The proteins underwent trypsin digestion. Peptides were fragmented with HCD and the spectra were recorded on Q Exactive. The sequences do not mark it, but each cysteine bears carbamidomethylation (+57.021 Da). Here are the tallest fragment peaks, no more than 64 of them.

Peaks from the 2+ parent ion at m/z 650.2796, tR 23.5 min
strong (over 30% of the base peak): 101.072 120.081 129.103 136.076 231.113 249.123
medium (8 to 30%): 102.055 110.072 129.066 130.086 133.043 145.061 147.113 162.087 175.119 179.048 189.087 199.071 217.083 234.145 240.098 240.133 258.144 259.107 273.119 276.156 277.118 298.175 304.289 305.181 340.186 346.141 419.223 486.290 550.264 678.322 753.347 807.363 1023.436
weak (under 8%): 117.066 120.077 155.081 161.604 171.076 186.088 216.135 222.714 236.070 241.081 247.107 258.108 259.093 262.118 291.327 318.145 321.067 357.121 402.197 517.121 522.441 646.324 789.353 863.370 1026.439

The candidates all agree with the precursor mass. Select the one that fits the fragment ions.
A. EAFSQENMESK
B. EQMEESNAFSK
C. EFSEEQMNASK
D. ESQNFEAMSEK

C, namely EFSEEQMNASK.

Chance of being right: 0.99
Labelled peaks: imm Q 101.072, a1 102.055, imm F 120.081, y1-H2O 129.103, y1-NH3 130.086, y1 147.113, NA internal 186.088, SE-CO internal 189.087, SE-H2O internal 199.071, y2-H2O 216.135, SE internal 217.083, y2 234.145, EQ-H2O internal 240.098, EE-H2O internal 241.081, a2 249.123, EQ internal 258.108, EE internal 259.093, b2-H2O 259.107, NAS internal 273.119, b2 277.118, y3 305.181, b3-H2O 346.141, y4-NH3 402.197, y4 419.223, y5 550.264, y6 678.322, y7-H2O 789.353, y7 807.363, y9 1023.436